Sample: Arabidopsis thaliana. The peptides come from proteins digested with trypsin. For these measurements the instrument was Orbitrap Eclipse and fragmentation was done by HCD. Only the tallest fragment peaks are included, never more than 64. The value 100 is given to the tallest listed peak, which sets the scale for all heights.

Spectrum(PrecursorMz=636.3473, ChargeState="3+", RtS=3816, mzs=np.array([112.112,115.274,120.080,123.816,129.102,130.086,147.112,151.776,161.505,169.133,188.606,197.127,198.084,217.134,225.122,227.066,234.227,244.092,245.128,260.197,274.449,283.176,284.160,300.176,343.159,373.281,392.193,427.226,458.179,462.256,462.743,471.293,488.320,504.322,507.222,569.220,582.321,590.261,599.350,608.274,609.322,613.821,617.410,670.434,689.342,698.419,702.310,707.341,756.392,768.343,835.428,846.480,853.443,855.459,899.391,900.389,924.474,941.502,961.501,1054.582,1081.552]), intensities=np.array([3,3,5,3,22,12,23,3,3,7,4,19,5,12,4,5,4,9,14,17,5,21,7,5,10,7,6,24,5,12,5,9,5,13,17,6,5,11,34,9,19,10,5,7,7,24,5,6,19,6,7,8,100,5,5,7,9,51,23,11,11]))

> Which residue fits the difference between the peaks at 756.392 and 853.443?
Subtraction gives 97.051, which matches the residue mass of proline (P) (97.053).

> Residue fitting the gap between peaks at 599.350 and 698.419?
It works out to 99.069, which fits valine (V) (residue mass 99.068).

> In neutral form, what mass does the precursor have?
The calculation (m/z − 1.00728) × 3 returns 1906.020 Da.

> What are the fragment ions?
147.112: y1 +K | 462.256: y4 +DTV | 609.322: y5 +F | 756.392: y6 +F | 853.443: y7 +P | 427.226: y7++ | 1081.552: y9 +DL | 471.293: b5 | 599.350: b6 +Q | 300.176: b6++ | 698.419: b7 +V | 941.502: b9 +QD | 1054.582: b10 +L | 129.102: y1-H2O | 130.086: y1-NH3 | 835.428: y7-H2O | 582.321: b6-NH3 | 924.474: b9-NH3 | 462.743: b9-NH3++ | 217.134: PF-CO internal | 244.092: QD internal | 245.128: PF internal | 343.159: VQD internal | 392.193: PFF internal | 507.222: PFFD internal | 608.274: PFFDT internal | 707.341: PFFDTV internal | 120.080: F immonium

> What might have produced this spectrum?
KLGTAQVQDLPFFDTVK
Probability: 99%

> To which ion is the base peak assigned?
That peak, m/z 853.443, is y7: the last 7 residues (PFFDTVK), charge 1+.